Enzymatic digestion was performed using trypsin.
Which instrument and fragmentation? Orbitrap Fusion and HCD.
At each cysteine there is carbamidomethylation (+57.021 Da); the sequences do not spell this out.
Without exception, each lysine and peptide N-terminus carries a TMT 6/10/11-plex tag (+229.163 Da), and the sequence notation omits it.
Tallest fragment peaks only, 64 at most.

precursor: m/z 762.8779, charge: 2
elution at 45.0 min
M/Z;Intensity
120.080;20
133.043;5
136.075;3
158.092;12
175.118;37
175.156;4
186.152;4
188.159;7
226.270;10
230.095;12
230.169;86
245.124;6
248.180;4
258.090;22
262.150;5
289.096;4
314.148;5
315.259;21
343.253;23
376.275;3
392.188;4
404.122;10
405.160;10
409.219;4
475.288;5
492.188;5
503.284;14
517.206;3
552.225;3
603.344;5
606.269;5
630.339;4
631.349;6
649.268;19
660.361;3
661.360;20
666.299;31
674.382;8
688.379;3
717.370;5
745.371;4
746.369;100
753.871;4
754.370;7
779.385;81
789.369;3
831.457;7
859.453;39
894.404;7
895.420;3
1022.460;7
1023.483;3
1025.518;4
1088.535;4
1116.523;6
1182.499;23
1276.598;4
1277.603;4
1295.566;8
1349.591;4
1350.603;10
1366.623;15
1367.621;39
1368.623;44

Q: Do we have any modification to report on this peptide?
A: No reportable modification.

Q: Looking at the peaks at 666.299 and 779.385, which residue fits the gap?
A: Peak-to-peak difference 113.086; matches leucine or isoleucine (L/I), residue mass 113.084.

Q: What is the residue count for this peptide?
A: It contains 10 residues.

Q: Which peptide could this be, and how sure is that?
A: LCQDLPCFSR
Probability correct: 99%

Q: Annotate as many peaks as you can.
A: 175.118 y1, 262.150 y2, 409.219 y3, 666.299 y5, 779.385 y6, 894.404 y7, 1022.460 y8, 1182.499 y9, 343.253 b1, 503.284 b2, 746.369 b4, 859.453 b5, 158.092 y1-NH3, 245.124 y2-NH3, 392.188 y3-NH3, 552.225 y4-NH3, 649.268 y5-NH3, 315.259 a1, 475.288 a2, 603.344 a3, 831.457 a5, 753.871 prec-H2O 2+, 754.370 prec-NH3 2+, 230.095 int PC-CO, 258.090 int PC, 289.096 int CQ, 404.122 int CQD, 405.160 int PCF, 492.188 int PCFS, 517.206 int CQDL, 120.080 imm F, 133.043 imm C(cam), 230.169 tag ion

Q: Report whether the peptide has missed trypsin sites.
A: No.

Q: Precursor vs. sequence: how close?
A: Calculation gives m/z 762.8787, hence an error of -1.0 ppm.

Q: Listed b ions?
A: b1, b2, b4 and b5.